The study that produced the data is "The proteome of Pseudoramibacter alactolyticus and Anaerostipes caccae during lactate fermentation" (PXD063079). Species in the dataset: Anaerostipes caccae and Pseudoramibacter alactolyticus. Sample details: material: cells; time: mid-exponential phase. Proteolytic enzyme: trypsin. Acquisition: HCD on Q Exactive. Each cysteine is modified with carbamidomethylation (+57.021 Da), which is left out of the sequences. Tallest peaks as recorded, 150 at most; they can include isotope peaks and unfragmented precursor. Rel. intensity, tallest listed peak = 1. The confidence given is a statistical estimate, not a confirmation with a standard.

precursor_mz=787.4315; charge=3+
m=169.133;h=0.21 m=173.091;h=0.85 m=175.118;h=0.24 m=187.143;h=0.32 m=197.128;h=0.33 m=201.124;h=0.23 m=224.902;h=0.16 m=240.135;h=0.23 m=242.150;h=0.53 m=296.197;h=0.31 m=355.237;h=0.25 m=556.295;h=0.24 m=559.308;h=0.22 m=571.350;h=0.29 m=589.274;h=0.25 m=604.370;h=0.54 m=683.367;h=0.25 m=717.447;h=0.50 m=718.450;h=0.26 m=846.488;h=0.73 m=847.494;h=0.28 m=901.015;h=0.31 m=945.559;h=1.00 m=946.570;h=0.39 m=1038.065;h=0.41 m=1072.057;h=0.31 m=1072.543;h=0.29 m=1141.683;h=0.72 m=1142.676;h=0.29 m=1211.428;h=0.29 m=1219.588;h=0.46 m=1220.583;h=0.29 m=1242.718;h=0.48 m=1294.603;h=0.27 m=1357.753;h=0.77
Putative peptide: TAIGSMGGSLKN(+0.98)TPVVELGSTVIK
Confidence: 0.85
Alternative assignments: none
Modifications: deamidation on N12; Calculated monoisotopic mass: 2359.2669 Da; Backbone bonds with an ion: 9 of 23; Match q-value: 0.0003; Protein match: Acetyl-CoA acetyltransferase (HMP0721_1667, E6MHW2); Location: 18-41; Protein's organism: Pseudoramibacter alactolyticus; Observed mass: 2359.273 Da; Residues the ladder does not order: T1-A2, G4-K11, P14-V15, G19-K24
Fragment assignments: y9 at 945.559, b2 at 173.091, y13 at 1357.753, y8 at 846.488, y11 at 1141.683, y6 at 604.370, int(AIG) at 242.150, y7 at 717.447, y12 at 1242.718, b13 at 1219.588, y21^2 at 1038.065, y9 isotope at 946.570, int(PV) at 197.128, int(PVV) at 296.197, y11^2 at 571.350, b13 isotope at 1220.583, y8 isotope at 847.494, y7 isotope at 718.450, int(SL) at 201.124, int(PV-CO) at 169.133